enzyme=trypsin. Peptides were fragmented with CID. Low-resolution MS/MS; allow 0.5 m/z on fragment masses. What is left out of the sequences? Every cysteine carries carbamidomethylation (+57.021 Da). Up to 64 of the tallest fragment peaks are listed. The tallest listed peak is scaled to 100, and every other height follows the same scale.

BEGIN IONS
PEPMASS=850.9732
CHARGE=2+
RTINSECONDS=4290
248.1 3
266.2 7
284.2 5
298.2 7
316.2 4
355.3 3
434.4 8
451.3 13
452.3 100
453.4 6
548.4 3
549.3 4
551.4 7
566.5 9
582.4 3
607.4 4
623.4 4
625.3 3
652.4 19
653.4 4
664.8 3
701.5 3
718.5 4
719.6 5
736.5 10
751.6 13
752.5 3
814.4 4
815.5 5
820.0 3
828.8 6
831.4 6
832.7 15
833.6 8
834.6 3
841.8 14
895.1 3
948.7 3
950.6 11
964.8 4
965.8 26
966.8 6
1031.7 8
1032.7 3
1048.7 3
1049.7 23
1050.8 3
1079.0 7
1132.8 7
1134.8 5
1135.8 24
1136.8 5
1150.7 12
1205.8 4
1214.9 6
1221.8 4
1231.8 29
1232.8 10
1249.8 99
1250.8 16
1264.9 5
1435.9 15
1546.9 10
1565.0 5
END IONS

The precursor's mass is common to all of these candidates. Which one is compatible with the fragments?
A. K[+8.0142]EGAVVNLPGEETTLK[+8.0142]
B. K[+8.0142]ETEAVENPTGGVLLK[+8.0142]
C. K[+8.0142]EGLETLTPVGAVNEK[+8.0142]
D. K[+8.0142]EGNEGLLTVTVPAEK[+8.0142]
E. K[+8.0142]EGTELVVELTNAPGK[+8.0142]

Answer: D, K[+8.0142]EGNEGLLTVTVPAEK[+8.0142].

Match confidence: near certain
Assignments:
y4 452.3
b12 1249.8
b12-H2O 1231.8
y9 965.8
y11 1135.8
b10 1049.7
y6 652.4
b12 13C 1250.8
b8-NH3 832.7
y14 1435.9
y7 751.6
b11 1150.7
b9 950.6
b15 1546.9
b7 736.5
b5 566.5
b8-NH3 13C 833.6
b10-H2O 1031.7
y4-H2O 434.4
y5 551.4
b11-H2O 1132.8
y9 13C 966.8
y4 13C 453.4
y2 284.2
y15 1565.0
y11 13C 1136.8
y12 1264.9
b5-NH3 549.3
a12 1221.8
b6 623.4
y6 13C 653.4
y7 13C 752.5
b5-H2O 548.4
b10 13C 1050.8
y3 355.3
b2-H2O 248.1
y9-NH3 948.7